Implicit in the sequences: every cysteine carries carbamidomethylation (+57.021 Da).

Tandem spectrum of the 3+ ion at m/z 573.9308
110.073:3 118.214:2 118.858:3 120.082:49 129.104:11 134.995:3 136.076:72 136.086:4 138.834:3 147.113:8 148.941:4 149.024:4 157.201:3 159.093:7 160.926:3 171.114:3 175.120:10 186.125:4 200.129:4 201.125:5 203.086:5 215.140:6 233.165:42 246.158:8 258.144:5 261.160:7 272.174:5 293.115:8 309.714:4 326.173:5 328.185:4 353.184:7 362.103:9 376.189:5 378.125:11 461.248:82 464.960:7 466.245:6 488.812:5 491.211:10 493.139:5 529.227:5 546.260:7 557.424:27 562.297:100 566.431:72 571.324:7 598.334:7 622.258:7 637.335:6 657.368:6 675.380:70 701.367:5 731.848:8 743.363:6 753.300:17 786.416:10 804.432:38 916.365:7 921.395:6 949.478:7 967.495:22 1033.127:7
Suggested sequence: LFDDMMYELTSQAR (0.99)
Modifications: none | Chemical formula: C74H114N18O25S2 | Calculated mass: 1718.7644 Da | Precursor mass error: +3.6 ppm | Intensity explained: 66% | Bonds covered: 11 of 13 | From protein: FIGNL1-interacting regulator of recombination and mitosis (FIRRM, Q9NSG2) | Precursor neutral mass: 1718.771 Da | Order not fixed by the main ion series: L1-F2, S11-Q12
Matched peaks: immonium F = 120.082; immonium Y = 136.076; y1 = 175.120; internal-LT = 215.140; a2 = 233.165; y2 = 246.158; b2 = 261.160; internal-YE = 293.115; internal-DDM = 362.103; b3 = 376.189; y4 = 461.248; b4 = 491.211; y5 = 562.297; b5 = 622.258; y6-H2O = 657.368; y6 = 675.380; b6 = 753.300; y7-H2O = 786.416; y7 = 804.432; b7 = 916.365; y8-H2O = 949.478; y8 = 967.495

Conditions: The sample analysed here came from Homo sapiens. Proteins were digested with trypsin. The technique used to fragment the peptides was HCD.